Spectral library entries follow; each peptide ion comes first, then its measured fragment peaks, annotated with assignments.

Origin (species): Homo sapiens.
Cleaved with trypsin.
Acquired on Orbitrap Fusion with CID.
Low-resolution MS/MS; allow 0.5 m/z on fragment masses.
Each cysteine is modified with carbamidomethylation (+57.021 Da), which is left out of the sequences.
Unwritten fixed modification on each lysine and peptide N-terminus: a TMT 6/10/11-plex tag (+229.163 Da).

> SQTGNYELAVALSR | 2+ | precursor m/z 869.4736
376.36 95
445.21 103 b2
446.29 104 y4
473.34 87
505.29 124
546.23 87 b3
561.80 232
595.31 144
597.30 179
616.31 99 y6
717.40 169 b5
729.40 294 y7
747.27 102
764.59 167
791.97 152
797.62 94
814.67 118
815.60 103
819.99 111
821.13 298
823.47 126
825.07 376
829.72 134
830.82 154
833.69 854
836.66 260
837.52 147
838.59 350
842.62 236
844.04 91
844.88 136
845.53 101
846.37 88
847.67 712
849.86 116
851.15 681
852.25 276
853.09 87
854.42 650
856.42 100
857.94 180
860.49 999 prec-H2O^2+
880.09 108 b6
946.41 106
947.32 114
990.00 147
1009.45 506 b7
1021.32 89 y9
1033.40 93
1100.33 121
1118.63 272
1122.21 165 b8
1146.36 96
1192.25 226 y11
1193.30 310 b9
1232.48 220
1292.44 245 b10
1293.46 215
1363.53 145 b11
1421.60 131 y13
1508.79 150
1579.87 644
1580.91 267
1581.99 89
Chance of being right: 99%

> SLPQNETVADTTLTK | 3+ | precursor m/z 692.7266
375.38 19
376.41 263 y1
377.42 27 y1 isotope
430.40 22 b2
441.44 30
449.98 21
473.49 39
476.37 19
477.43 484 y2
478.44 55 y2 isotope
481.05 26
491.51 57
500.37 28 b7^2+
527.43 58 b3
541.03 177 b8-H2O^2+
550.02 61
572.58 57 y3-H2O
585.57 65
590.53 129 y3
591.73 17
614.44 30
615.72 19
638.00 70
643.04 23
647.64 20
655.31 27
657.47 24
660.82 127
664.16 29
665.97 42
671.71 68
673.42 32
674.84 82
676.94 24
680.89 362
682.04 22
683.85 22
712.99 24
725.97 174
735.07 369 b12-H2O^2+
744.16 65
776.16 49
777.28 32
778.33 20
782.55 19
791.68 999 b13-H2O^2+
800.57 110 b13^2+
802.70 19
836.98 20
842.08 49
850.66 333 b14^2+
851.53 298
857.89 50
889.37 31
898.58 42 b6
907.38 21
915.45 70
960.24 39
978.34 21
995.68 58
999.38 23
1098.22 44
1099.32 21
1169.38 21
Chance of being right: 99%